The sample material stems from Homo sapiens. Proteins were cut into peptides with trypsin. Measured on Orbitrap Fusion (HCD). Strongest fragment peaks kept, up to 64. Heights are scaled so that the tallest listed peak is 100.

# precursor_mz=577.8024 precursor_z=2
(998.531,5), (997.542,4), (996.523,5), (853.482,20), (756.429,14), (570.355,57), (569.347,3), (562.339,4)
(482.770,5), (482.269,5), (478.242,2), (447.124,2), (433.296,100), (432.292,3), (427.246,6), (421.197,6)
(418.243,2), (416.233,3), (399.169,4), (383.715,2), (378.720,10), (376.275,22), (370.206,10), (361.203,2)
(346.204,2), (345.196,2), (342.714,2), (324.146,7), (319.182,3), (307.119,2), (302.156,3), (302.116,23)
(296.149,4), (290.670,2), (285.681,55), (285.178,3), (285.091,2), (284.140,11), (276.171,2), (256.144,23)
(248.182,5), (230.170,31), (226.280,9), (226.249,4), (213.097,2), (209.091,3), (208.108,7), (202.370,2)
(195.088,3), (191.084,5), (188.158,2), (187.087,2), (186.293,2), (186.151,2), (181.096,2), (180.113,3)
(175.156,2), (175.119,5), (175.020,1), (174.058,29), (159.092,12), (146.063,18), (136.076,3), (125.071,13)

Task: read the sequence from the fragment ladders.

Precursor: m/z 577.8024; charge: 2+; neutral mass: 1153.590 Da.

y series, C-terminal end first, starting from the mass of water plus a proton (19.018):
y1 376.275: +357.257 = K(+229.16)
y2 433.296: +57.021 = G
y3 570.355: +137.059 = H
y4 756.429: +186.074 = W
y5 853.482: +97.053 = P
End of the y ladder to MH+: 301.12 = tentatively D + W, order unknown

The b series is read from the N-terminus and starts from a proton (1.007):
b1 174.058: +173.051 = M with the terminal +42.01
b2 302.116: +128.058 = Q
b3 399.169: +97.053 = P

Record: peptide [+42.0106]-MQPWHGK[+229.1629], matched; mass 1153.591 Da, calculated.

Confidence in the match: almost certain, 99%
Peaks accounted for: y2 (433.296) | y3 (570.355) | tag ion (230.170) | b1 (174.058) | b2 (302.116) | int(PW-CO) (256.144) | y1 (376.275) | y5 (853.482) | a1 (146.063) | y4 (756.429) | imm W (159.092) | int(PW) (284.140) | y4-NH3++ (370.206) | y4++ (378.720) | int(WH) (324.146) | int(PWH) (421.197) | y5++ (427.246) | b3 (399.169) | int(WH-CO) (296.149) | int(HG) (195.088) | b2-NH3 (285.091)